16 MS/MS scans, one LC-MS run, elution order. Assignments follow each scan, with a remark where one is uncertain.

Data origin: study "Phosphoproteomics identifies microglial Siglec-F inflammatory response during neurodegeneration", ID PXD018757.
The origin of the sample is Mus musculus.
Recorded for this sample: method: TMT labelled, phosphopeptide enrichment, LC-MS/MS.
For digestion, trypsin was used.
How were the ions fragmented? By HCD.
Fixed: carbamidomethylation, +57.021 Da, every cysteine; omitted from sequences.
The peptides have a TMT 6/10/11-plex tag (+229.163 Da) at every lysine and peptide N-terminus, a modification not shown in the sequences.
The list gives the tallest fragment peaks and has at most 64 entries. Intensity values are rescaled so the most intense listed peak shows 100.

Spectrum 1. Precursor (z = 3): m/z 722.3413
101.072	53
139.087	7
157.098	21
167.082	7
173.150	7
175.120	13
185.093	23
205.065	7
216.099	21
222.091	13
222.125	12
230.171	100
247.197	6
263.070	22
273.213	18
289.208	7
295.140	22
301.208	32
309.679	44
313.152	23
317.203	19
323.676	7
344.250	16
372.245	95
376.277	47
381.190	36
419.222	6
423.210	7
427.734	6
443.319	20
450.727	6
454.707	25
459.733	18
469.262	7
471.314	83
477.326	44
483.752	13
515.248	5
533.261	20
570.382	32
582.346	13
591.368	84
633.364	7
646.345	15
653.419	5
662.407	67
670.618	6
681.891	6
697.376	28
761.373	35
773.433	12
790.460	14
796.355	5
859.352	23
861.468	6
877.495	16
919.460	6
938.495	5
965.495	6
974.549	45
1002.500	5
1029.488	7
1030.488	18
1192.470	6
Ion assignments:
376.277,y1 +K
477.326,y2 +T
591.368,y3 +N
662.407,y4 +A
790.460,y5 +Q
877.495,y6 +S
974.549,y7 +P
317.203,b1 +S
859.352,b5
773.433,y5-NH3
533.261,b3-H3PO4
646.345,b4-H3PO4
761.373,b5-H3PO4
289.208,a1
295.140,int QPS-H2O
313.152,int QPS
101.072,imm(Q)
230.171,whole tag
Suggested sequence: SM[+15.9949]S[+79.9663]LDM[+15.9949]GQPSQANTK - highly likely

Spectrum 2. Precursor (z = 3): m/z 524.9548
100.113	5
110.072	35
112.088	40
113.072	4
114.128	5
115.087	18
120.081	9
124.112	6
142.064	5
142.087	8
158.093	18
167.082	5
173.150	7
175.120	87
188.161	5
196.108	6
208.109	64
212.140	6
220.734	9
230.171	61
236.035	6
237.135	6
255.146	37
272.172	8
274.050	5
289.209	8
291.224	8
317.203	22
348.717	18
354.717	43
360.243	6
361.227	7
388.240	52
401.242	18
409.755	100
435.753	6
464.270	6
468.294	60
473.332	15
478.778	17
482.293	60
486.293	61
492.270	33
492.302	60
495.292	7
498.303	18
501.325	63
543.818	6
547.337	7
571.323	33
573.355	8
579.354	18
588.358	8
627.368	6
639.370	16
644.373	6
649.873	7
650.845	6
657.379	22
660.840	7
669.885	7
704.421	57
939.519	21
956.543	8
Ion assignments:
175.120,y1 +R
272.172,y2 +P
468.294,y4 +PV
361.227,y6²⁺ +PR
409.755,y7²⁺ +P
317.203,b1 +S
388.240,b2 +A
501.325,b3 +I
588.358,b4 +S
158.093,y1-NH3
255.146,y2-NH3
704.421,y6-NH3
401.242,y7-NH3²⁺
657.379,b5-H3PO4
289.209,a1
360.243,a2
473.332,a3
547.337,int PPRPV
112.088,imm(R-NH3)
230.171,whole tag
Suggested sequence: SAISS[+79.9663]PPRPVPR - highly likely

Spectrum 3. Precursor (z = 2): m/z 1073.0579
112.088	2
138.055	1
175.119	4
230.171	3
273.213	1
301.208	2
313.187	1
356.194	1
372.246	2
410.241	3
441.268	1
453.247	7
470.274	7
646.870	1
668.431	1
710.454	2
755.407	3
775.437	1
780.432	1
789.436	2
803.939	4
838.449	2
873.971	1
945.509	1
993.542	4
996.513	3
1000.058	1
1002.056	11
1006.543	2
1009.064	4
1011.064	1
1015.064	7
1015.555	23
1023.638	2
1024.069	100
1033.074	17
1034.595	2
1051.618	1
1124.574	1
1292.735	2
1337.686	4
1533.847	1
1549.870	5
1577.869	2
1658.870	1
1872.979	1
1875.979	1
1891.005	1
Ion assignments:
175.119,y1 +R
470.274,y4 +PPT
755.407,y7 +PST
996.513,y10 +PGS
1124.574,y12 +GA
1337.686,y15 +GGV
803.939,y17²⁺ +LR
301.208,b1 +A
372.246,b2 +A
356.194,y3-NH3
453.247,y4-NH3
838.449,y18-H3PO4²⁺
873.971,y19-H3PO4²⁺
441.268,b3-H3PO4
710.454,b5-H3PO4
1051.618,b10-H3PO4
1292.735,b13-H3PO4
646.870,b13-H3PO4²⁺
1577.869,b16-H3PO4
789.436,b16-H3PO4²⁺
273.213,a1
1024.069,p-H3PO4²⁺
112.088,imm(R-NH3)
230.171,whole tag
Suggested sequence: AAS[+79.9663]LRGGVGAPGSPSTPPTR - highly likely

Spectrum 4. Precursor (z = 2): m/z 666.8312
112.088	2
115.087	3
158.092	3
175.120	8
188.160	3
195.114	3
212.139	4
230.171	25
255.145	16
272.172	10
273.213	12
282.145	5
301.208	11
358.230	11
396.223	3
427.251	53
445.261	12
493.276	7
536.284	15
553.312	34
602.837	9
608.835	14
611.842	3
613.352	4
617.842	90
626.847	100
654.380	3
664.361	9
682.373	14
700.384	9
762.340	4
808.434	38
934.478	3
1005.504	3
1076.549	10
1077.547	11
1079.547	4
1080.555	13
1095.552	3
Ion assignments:
175.120,y1 +R
272.172,y2 +P
553.312,y5 +PPS
808.434,y8 +PAS
301.208,b1 +A
358.230,b2 +G
158.092,y1-NH3
255.145,y2-NH3
536.284,y5-NH3
934.478,y10-H3PO4
427.251,b3-H3PO4
682.373,b6-H3PO4
762.340,b6-H2O
273.213,a1
617.842,p-H3PO4²⁺
195.114,int PP
282.145,int SPP
112.088,imm(R-NH3)
230.171,whole tag
Suggested sequence: AGS[+79.9663]PASPPSPR - highly likely; or AGSPAS[+79.9663]PPSPR - less likely
Same sequence; the site is what is uncertain.

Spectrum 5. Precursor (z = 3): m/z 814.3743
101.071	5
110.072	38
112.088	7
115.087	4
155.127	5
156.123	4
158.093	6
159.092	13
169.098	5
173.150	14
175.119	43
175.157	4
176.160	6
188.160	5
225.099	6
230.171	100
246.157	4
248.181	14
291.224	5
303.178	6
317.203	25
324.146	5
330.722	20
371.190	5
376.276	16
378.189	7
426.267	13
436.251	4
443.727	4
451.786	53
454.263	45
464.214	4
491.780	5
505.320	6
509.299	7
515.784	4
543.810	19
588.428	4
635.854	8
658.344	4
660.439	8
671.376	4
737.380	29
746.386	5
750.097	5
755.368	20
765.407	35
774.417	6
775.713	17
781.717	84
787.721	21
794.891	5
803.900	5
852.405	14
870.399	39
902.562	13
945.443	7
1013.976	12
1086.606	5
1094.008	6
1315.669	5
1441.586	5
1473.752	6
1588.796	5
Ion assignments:
175.119,y1 +R
246.157,y2 +A
303.178,y3 +G
660.439,y4 +K
330.722,y4²⁺
902.562,y6 +LE
451.786,y6²⁺
509.299,y7²⁺ +D
317.203,b1 +S
454.263,b2 +H
755.368,b4 +WD
378.189,b4²⁺
870.399,b5 +D
464.214,b6²⁺ +G
158.093,y1-NH3
1086.606,y8-H3PO4
543.810,y8-H3PO4²⁺
658.344,y10-H3PO4²⁺
1473.752,y12-H3PO4
737.380,y12-H3PO4²⁺
794.891,y13-H3PO4²⁺
852.405,y14-H3PO4²⁺
945.443,y15-H3PO4²⁺
1013.976,y16-H3PO4²⁺
436.251,b2-H2O
1441.586,b11-H3PO4
426.267,a2
781.717,p-H3PO4³⁺
324.146,int HW
110.072,imm(H)
112.088,imm(R-NH3)
159.092,imm(W)
230.171,whole tag
Suggested sequence: SHWDDGTNDS[+79.9663]DLEKGAR - almost certain

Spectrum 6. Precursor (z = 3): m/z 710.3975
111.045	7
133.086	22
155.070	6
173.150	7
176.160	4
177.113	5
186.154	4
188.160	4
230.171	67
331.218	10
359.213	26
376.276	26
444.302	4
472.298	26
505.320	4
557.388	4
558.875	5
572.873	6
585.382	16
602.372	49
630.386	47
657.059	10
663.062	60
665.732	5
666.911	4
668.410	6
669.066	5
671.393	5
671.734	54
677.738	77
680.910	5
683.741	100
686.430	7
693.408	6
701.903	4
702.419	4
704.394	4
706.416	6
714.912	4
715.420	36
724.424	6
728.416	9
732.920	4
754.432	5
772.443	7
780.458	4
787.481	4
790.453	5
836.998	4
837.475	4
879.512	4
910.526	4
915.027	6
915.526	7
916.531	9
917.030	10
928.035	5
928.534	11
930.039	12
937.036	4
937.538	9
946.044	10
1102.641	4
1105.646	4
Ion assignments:
376.276,y1 +K
505.320,y2 +E
602.372,y3 +P
359.213,b1 +E
472.298,b2 +L
585.382,b3 +I
686.430,b4 +T
787.481,b5 +T
572.873,b6²⁺ +K
630.386,b7²⁺ +D
680.910,b8²⁺ +T
671.393,y4-H3PO4
772.443,y5-H3PO4
780.458,y10-H3PO4²⁺
836.998,y11-H3PO4²⁺
715.420,b9-H3PO4²⁺
331.218,a1
444.302,a2
557.388,a3
677.738,p-H3PO4³⁺
704.394,p-H2O³⁺
230.171,whole tag
Suggested sequence: ELITTKDTS[+79.9663]PEK - almost certain

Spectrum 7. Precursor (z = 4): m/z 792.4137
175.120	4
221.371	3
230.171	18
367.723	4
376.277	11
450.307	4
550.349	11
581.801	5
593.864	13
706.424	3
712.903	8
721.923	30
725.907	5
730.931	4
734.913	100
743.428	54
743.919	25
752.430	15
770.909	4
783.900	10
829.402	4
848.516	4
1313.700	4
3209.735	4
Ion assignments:
376.277,y1 +K
367.723,y4²⁺ +DRS
581.801,y8²⁺
450.307,b5²⁺
550.349,b7²⁺ +AE
593.864,b8²⁺ +S
706.424,b10²⁺ +PQ
829.402,y14-H3PO4²⁺
230.171,whole tag
Suggested sequence: KLAAGAESPQPASGNS[+79.9663]PSEDDRSK - more likely than not; or KLAAGAESPQPAS[+79.9663]GNSPSEDDRSK - less likely
Same sequence; the site is what is uncertain.

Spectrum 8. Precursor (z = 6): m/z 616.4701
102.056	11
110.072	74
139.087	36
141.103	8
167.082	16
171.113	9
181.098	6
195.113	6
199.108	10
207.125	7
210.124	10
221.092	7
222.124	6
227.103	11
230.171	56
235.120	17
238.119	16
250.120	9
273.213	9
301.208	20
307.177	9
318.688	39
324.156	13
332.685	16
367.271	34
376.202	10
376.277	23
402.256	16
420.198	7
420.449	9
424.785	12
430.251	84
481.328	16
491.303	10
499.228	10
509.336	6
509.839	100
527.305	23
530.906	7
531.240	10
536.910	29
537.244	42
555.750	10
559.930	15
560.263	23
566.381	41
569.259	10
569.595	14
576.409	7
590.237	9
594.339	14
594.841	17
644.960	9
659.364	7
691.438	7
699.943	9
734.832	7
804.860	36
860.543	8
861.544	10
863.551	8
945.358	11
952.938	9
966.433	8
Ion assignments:
376.277,y1 +K
367.271,y2²⁺ +K
424.785,y3²⁺ +D
481.328,y4²⁺ +L
509.839,y5²⁺ +G
566.381,y6²⁺ +I
301.208,b1 +A
430.251,b2 +E
527.305,b3 +P
332.685,b4²⁺ +H
376.202,b5²⁺ +S
555.750,b8²⁺ +EDD
734.832,b11²⁺ +SRD
699.943,y9-H3PO4²⁺
804.860,b13-H3PO4²⁺
966.433,b16-H3PO4²⁺
273.213,a1
402.256,a2
171.113,int IG
181.098,int PT-H2O
195.113,int PP
199.108,int PT
207.125,int PH-CO
227.103,int EP
235.120,int PH
324.156,int PPE
102.056,imm(E)
110.072,imm(H)
230.171,whole tag
Suggested sequence: AEPHSEDDSRDAS[+79.9663]PPEPAS[+79.9663]PTIGLDKK - more likely than not; or AEPHSEDDSRDAS[+79.9663]PPEPASPT[+79.9663]IGLDKK - less likely
Same sequence; the site is what is uncertain.

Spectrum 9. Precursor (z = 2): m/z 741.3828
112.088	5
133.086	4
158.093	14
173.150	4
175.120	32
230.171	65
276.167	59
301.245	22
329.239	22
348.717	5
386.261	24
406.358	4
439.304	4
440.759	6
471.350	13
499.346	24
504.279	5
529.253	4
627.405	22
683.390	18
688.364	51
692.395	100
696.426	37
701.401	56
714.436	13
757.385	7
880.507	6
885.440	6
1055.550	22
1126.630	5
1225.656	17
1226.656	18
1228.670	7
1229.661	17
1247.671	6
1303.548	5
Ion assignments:
175.120,y1 +R
276.167,y2 +T
504.279,y4 +VE
688.364,y6 +PS
329.239,b1 +V
386.261,b2 +G
499.346,b3 +L
627.405,b4 +Q
158.093,y1-NH3
757.385,y7-H3PO4
885.440,y8-H3PO4
1055.550,y10-H3PO4
696.426,b5-H3PO4
880.507,b7-H3PO4
301.245,a1
471.350,a3
692.395,p-H3PO4²⁺
112.088,imm(R-NH3)
230.171,whole tag
Suggested sequence: VGLQS[+79.9663]PSVETR - highly likely; or VGLQSPS[+79.9663]VETR - less likely
Same sequence; the site is what is uncertain.

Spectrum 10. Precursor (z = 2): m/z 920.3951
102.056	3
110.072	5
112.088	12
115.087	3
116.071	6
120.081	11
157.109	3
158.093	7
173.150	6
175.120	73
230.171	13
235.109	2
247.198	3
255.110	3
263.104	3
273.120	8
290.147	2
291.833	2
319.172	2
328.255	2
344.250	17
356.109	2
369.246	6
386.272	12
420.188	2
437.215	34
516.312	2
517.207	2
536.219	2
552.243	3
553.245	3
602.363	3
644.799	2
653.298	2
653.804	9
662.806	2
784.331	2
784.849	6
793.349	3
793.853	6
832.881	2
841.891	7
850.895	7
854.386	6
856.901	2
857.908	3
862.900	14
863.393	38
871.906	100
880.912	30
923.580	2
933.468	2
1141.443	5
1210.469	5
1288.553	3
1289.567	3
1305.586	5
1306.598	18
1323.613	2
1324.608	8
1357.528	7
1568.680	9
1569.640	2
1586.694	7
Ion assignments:
175.120,y1 +R
290.147,y2 +D
437.215,y3 +F
552.243,y4 +D
386.272,b1 +R
1288.553,b9
157.109,y1-H2O
158.093,y1-NH3
273.120,y2-NH3
420.188,y3-NH3
516.312,b2-NH3
602.363,b3-H3PO4
1305.586,b10-H3PO4
653.298,b10-H3PO4²⁺
102.056,imm(E)
112.088,imm(R-NH3)
120.081,imm(F)
230.171,whole tag
1289.567,b9 M+1
Suggested sequence: RFS[+79.9663]SGGEEEDFDR - more likely than not; or RFSS[+79.9663]GGEEEDFDR - less likely
Same sequence; the site is what is uncertain.

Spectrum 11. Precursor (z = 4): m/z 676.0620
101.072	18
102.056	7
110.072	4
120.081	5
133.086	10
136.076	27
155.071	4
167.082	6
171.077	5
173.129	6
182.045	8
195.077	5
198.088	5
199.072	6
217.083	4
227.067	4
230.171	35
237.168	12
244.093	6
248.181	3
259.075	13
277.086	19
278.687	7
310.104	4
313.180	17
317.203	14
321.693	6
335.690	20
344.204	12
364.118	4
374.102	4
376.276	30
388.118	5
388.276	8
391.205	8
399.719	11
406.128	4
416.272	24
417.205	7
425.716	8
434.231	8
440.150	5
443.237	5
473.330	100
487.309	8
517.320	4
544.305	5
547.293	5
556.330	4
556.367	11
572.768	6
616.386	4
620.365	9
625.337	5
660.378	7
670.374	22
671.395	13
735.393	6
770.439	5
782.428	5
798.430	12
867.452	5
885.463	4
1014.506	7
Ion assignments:
376.276,y1 +K
473.330,y2 +P
237.168,y2²⁺
620.365,y3 +M[+15.9949]
735.393,y4 +D
317.203,b1 +S
416.272,b2 +V
487.309,b3 +A
556.367,y3-CH4SO
671.395,y4-CH4SO
556.330,b4-H3PO4
670.374,b5-H3PO4
798.430,b6-H3PO4
885.463,b7-H3PO4
1014.506,b8-H3PO4
388.276,a2
199.072,int SE-H2O
217.083,int SE
244.093,int QD
259.075,int EM[+15.9949]-H2O
277.086,int EM[+15.9949]
364.118,int SEM[+15.9949]
388.118,int EM[+15.9949]E-H2O
406.128,int EM[+15.9949]E
440.150,int M[+15.9949]EY
101.072,imm(Q)
102.056,imm(E)
136.076,imm(Y)
230.171,whole tag
Suggested sequence: SVAS[+79.9663]NQSEM[+15.9949]EYSSLQDM[+15.9949]PK - almost certain

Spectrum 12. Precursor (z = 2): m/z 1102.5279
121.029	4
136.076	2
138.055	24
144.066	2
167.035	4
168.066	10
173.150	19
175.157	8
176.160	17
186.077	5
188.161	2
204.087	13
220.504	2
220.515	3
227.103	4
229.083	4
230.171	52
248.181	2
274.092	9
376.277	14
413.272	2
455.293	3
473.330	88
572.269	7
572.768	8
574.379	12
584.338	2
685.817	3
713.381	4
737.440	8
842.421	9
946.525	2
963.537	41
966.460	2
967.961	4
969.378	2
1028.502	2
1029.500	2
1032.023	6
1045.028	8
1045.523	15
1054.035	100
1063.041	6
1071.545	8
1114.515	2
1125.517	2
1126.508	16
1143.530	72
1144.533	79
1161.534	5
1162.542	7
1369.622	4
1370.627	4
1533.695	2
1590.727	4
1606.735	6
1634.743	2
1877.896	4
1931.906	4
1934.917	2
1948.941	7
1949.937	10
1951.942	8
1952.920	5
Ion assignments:
376.277,y1 +K
473.330,y2 +P
574.379,y3 +T
737.440,y4 +Y
963.537,y6 +PE
1634.743,y11-NH3
455.293,b2-H3PO4
584.338,b3-H3PO4
713.381,b4-H3PO4
842.421,b5-H3PO4
1028.502,b6-H3PO4
1143.530,b7-H3PO4
572.269,b7-H3PO4²⁺
1369.622,b9-H3PO4
136.076,imm(Y)
230.171,whole tag
572.768,b7-H3PO4²⁺ M+1
1029.500,b6-H3PO4 M+1
1144.533,b7-H3PO4 M+1
1370.627,b9-H3PO4 M+1
Suggested sequence: S[+79.9663]REEEWDPEYTPK - almost certain

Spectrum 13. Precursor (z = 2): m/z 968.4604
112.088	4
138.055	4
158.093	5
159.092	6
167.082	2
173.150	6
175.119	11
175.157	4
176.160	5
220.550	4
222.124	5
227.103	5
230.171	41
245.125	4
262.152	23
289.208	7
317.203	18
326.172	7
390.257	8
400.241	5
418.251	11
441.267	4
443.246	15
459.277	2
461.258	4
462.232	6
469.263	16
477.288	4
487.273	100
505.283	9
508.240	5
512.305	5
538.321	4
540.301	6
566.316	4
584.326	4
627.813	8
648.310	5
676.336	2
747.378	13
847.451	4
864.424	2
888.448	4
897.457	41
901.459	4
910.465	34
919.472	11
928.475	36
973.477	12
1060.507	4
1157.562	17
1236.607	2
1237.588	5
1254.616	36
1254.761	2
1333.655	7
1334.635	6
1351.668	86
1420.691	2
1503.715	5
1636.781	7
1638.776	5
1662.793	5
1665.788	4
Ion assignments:
175.119,y1 +R
262.152,y2 +S
462.232,y4 +AE
648.310,y5 +W
747.378,y6 +V
973.477,y8 +PE
1157.562,y10 +PS
1254.616,y11 +P
627.813,y11²⁺
1351.668,y12 +P
676.336,y12²⁺
317.203,b1 +S
418.251,b2 +T
158.093,y1-NH3
245.125,y2-NH3
1236.607,y11-H2O
1237.588,y11-NH3
1333.655,y12-H2O
1334.635,y12-NH3
1420.691,y13-H3PO4
400.241,b2-H2O
487.273,b3-H3PO4
584.326,b4-H3PO4
289.208,a1
390.257,a2
919.472,p-H3PO4²⁺
227.103,int PE
326.172,int PEV
508.240,int PPSPE
112.088,imm(R-NH3)
159.092,imm(W)
230.171,whole tag
Suggested sequence: STS[+79.9663]PPPSPEVWAESR - almost certain

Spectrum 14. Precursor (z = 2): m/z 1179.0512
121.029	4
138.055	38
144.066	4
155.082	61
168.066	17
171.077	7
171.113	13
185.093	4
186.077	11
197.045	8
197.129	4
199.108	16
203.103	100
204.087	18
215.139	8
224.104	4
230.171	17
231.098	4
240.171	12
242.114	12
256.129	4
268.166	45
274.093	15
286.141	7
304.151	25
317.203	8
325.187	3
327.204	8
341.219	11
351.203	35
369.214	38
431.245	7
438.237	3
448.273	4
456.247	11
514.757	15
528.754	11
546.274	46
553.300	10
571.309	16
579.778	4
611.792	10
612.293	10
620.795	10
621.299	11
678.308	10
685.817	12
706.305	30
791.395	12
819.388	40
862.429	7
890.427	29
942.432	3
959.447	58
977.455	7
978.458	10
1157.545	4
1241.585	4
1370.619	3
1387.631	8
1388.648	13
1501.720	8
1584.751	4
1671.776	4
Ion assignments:
203.103,y2 +PS
304.151,y3 +T
571.309,y6 +PGL
317.203,b1 +S
431.245,b2 +N
546.274,b3 +D
706.305,b4 +C
819.388,b5 +L
890.427,b6 +A
977.455,b7 +S
185.093,y2-H2O
286.141,y3-H2O
456.247,y5-H2O
553.300,y6-H2O
959.447,b7-H2O
1157.545,b9-H2O
1387.631,b11-H2O
1501.720,b12-NH3
678.308,a4
791.395,a5
862.429,a6
155.082,int PG
171.113,int GL
197.129,int LT-H2O
199.108,int PT
215.139,int LT
231.098,int TE
256.129,int ASP
268.166,int PGL
369.214,int LASP
230.171,whole tag
Suggested sequence: SNDCLASPTTELTS[+79.9663]PGLTPS - about even; or SNDCLAS[+79.9663]PTTELTSPGLTPS - less likely; or SNDCLASPTTELT[+79.9663]SPGLTPS - less likely
Same sequence; the site is what is uncertain.

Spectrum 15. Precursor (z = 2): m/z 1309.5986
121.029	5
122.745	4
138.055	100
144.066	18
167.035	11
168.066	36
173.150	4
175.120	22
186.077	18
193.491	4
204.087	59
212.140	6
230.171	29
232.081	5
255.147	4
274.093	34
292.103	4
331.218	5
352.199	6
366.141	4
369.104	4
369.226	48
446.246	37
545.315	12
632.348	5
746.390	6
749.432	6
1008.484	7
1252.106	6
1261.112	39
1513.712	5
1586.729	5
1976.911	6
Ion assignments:
175.120,y1 +R
369.226,y3 +PP
331.218,b1 +T
446.246,b2 +D
545.315,b3 +V
632.348,b4 +S
746.390,b5 +N
1008.484,b7 +FD
255.147,y2-NH3
352.199,y3-NH3
749.432,y7-H3PO4
230.171,whole tag
Suggested sequence: TDVSNFDEEFTGEAPTLS[+79.9663]PPR - more likely than not; or TDVSNFDEEFTGEAPT[+79.9663]LSPPR - less likely
Same sequence; the site is what is uncertain.

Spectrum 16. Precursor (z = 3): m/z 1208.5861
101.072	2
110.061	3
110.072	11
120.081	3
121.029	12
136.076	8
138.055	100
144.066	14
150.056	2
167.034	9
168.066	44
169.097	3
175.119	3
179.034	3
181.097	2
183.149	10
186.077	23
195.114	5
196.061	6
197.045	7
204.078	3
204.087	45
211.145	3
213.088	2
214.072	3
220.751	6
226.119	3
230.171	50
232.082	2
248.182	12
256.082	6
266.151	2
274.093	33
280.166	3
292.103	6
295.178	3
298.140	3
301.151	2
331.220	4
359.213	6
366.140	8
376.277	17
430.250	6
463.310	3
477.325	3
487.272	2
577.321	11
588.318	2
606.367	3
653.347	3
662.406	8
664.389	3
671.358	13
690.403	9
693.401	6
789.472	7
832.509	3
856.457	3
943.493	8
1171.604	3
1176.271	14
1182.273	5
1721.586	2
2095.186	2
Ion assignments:
376.277,y1 +K
463.310,y2 +S
662.406,y4 +AQ
832.509,y6 +AV
359.213,b1 +E
430.250,b2 +A
577.321,b3 +F
690.403,b4 +L
789.472,b5 +V
331.220,a1
101.072,imm(Q)
120.081,imm(F)
230.171,whole tag
Suggested sequence: EAFLVLS[+79.9663]DEEDLSCGKDESEAVAQSK - about even; or EAFLVLSDEEDLSCGKDES[+79.9663]EAVAQSK - about even; or EAFLVLSDEEDLS[+79.9663]CGKDESEAVAQSK - less likely
Same sequence; the site is what is uncertain.